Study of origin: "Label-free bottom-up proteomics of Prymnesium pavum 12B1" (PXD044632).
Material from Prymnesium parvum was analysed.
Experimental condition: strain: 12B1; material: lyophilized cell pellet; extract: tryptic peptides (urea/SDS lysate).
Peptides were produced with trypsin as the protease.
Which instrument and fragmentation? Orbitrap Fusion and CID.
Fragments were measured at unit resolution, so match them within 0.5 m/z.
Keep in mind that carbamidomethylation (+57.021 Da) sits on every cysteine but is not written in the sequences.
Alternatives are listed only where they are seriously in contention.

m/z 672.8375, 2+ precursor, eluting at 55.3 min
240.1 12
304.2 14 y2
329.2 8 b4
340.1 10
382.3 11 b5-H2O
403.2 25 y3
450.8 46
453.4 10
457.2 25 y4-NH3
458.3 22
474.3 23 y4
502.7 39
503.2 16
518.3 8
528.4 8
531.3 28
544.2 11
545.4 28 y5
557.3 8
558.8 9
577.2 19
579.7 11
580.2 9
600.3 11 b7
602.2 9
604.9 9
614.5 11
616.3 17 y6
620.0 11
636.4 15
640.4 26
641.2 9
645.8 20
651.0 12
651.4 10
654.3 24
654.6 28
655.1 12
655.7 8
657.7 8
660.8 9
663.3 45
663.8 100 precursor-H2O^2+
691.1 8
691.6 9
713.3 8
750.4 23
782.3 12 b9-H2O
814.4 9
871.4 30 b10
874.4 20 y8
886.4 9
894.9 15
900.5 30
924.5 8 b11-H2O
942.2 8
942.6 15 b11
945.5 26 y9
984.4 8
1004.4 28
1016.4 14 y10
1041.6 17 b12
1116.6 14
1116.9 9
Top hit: AASVAAEEAAAVER
Confidence in the match: 99%
Other contenders: nothing close
Molecular formula: C55H93N17O22 | Precursor error: -5.7 ppm | Cleavages seen: 9 of 13 | Neutral mass: 1343.660 Da | Residues whose order the peaks leave open: A1-V4, E13-R14